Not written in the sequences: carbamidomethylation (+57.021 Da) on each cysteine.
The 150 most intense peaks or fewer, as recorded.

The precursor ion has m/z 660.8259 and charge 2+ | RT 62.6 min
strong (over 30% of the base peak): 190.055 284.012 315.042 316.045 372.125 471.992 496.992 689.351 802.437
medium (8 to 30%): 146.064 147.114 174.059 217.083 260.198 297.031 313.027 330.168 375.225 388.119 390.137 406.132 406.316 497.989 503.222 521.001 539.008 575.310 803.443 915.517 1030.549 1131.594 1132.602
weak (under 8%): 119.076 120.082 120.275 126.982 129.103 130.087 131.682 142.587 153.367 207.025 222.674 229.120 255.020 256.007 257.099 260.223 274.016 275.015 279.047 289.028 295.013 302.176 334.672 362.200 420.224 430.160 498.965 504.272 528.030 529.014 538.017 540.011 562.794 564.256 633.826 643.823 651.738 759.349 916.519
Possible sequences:
* [Acetyl]-M[Oxidation]TDLLNAEDIK (almost certain)
Precursor mass error: +7.1 ppm; Backbone bonds with an ion: 10 of 10; From protein: Parvalbumin alpha (PVALB, P20472); Precursor neutral mass: 1319.637 Da
Peak assignments:
147.114: y1
260.198: y2
375.225: y3
504.272: y4
575.310: y5
689.351: y6
802.437: y7
915.517: y8
1030.549: y9
1131.594: y10
190.055: b1
406.132: b3
129.103: y1-H2O
130.087: y1-NH3
388.119: b3-H2O
330.168: int TDL
430.160: int NAED
803.443: y7 iso1
916.519: y8 iso1
1132.602: y10 iso1

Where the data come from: Species of origin: Homo sapiens. Fragmentation technique: HCD.